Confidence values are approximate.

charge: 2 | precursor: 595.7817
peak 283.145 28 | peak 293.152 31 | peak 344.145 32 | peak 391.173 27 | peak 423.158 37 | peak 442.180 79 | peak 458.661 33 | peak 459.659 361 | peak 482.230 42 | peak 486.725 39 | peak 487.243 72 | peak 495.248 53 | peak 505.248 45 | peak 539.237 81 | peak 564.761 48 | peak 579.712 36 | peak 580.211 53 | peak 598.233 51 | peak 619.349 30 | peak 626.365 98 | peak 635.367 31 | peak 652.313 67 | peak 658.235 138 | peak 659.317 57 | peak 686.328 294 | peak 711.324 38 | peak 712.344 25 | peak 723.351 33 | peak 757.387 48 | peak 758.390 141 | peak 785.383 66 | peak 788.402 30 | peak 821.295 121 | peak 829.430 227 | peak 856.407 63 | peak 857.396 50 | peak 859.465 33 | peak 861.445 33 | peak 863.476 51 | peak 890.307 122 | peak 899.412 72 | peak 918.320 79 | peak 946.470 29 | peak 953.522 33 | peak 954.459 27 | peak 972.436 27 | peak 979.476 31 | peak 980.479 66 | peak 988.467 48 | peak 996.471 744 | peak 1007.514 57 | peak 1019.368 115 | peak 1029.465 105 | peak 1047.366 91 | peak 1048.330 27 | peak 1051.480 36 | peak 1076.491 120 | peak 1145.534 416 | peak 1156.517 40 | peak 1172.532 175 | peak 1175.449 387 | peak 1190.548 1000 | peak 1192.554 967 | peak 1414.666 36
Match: H(cam)PNVFGFC(cam)R (confidence 65%) or (cam)-HPNVFGFC(cam)R (confidence 25%)
Same sequence; the site is what is uncertain.
Protein match: Histidine-rich glycoprotein (HRG, P04196) | Position in protein: 211-219 | Organism: Homo sapiens | Observed mass: 1189.549 Da
Labelled peaks (top candidate): 487.243 is b4-H2O, 505.248 is b4, 539.237 is y4, 652.313 is b5, 785.383 is y6, 856.407 is b7, 899.412 is y7, 996.471 is y8, 1190.548 is precursor

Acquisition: The sample originates from Homo sapiens. The study asks which factors drive structural valve deterioration of bioprosthetic heart valves fixed with ethylene glycol diglycidyl ether (EGDE) instead of glutaraldehyde. Proteomes of EGDE-treated bioprosthetic valves explanted because of structural valve deterioration were compared with native aortic valves excised for calcific aortic valve disease. The proteins were cleaved with trypsin. MS/MS acquired on maXis.